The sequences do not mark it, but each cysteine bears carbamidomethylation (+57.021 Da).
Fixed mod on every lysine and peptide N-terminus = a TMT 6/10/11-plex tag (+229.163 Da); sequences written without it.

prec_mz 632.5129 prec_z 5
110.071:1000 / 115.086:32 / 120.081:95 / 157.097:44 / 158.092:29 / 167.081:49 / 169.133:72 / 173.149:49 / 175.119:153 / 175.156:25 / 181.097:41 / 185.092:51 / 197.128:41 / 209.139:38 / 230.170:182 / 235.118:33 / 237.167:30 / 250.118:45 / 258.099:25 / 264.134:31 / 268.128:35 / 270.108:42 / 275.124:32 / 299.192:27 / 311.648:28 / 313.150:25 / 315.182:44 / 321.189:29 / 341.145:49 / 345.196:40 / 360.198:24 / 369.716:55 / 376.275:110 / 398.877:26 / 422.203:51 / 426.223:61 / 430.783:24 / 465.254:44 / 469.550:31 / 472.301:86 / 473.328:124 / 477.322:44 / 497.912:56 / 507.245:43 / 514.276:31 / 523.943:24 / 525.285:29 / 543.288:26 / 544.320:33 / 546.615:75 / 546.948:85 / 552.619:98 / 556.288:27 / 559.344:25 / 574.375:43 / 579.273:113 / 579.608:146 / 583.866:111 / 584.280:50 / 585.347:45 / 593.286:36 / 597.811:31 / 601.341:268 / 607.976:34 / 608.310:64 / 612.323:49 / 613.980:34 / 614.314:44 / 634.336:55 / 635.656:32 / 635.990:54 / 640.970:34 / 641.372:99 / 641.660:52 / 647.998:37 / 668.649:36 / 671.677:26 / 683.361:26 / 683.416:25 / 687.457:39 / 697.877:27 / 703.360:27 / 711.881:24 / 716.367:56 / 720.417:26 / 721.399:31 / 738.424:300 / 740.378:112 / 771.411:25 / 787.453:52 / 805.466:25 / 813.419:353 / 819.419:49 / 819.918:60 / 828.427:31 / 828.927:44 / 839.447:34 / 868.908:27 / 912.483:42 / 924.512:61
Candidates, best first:
1. DAGRPGERGS(+79.97)GGLFSPSTAHVPDGALGQR, about even, 55%
2. DAGRPGERGSGGLFS(+79.97)PSTAHVPDGALGQR, about even, 40%
The doubt is over which residue is modified.
Organism: Homo sapiens
Peak labels for the leading candidate: y1 at 175.12, y3 at 360.20, y5 at 544.32, y6 at 601.34, y7 at 716.37, y8 at 813.42, y14++ at 703.36, b1 at 345.20, b4++ at 315.18, b12+++ at 469.55, b13+++ at 507.25, y1-NH3 at 158.09, b4-NH3 at 612.32, b10-H3PO4++ at 597.81, b15-H3PO4++ at 828.43, b15-NH3++ at 868.91, internal PDG at 270.11, internal PDGA at 341.15, Imm-H at 110.07, Imm-F at 120.08, cleaved tag at 230.17, b15-H3PO4++ M+1 at 828.93

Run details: The sample originates from Homo sapiens. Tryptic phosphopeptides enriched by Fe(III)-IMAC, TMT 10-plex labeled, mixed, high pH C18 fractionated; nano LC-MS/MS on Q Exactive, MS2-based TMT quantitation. The digesting enzyme was trypsin. Instrument used: Q Exactive.